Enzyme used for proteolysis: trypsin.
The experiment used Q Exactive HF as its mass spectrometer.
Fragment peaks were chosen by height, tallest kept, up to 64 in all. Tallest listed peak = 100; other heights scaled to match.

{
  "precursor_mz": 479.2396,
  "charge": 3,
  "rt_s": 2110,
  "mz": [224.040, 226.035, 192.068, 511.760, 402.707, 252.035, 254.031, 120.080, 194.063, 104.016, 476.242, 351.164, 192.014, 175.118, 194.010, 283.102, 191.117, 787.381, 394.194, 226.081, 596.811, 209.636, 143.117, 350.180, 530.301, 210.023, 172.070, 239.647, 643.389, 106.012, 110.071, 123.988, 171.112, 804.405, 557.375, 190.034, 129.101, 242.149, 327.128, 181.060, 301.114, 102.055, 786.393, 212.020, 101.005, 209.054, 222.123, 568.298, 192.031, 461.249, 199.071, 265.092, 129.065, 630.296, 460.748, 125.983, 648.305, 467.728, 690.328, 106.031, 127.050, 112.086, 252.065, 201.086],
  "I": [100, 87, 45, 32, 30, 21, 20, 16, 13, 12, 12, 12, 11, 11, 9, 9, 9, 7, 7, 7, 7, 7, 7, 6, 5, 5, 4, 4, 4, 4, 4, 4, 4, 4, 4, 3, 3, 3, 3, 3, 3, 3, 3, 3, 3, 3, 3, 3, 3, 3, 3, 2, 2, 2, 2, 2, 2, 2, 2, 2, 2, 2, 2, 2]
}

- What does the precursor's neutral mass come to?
  Neutral mass = 3 × (m/z − 1.00728) = 1434.697 Da.

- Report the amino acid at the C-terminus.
  The residue is arginine (R).

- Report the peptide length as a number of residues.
  A total of 12 residues.

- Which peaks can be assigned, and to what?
  175.118 y1 +R
239.647 y3²⁺ +FR
804.405 y6 +PND
402.707 y6²⁺
476.242 y7²⁺ +F
511.760 y8²⁺ +A
568.298 y9²⁺ +I
596.811 y10²⁺ +G
301.114 b3 +ENG
690.328 y5-NH3
786.393 y6-H2O
787.381 y6-NH3
394.194 y6-NH3²⁺
467.728 y7-NH3²⁺
226.081 b2-H2O
283.102 b3-H2O
102.055 a1
242.149 internal GIA
327.128 internal PND
630.296 internal PNDFR
112.086 imm R-NH3
120.080 imm F

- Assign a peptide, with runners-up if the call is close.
  1. ENGIAFPNDFRR, 0.99

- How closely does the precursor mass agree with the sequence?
  Error -2.4 ppm vs. calculated m/z 479.2407.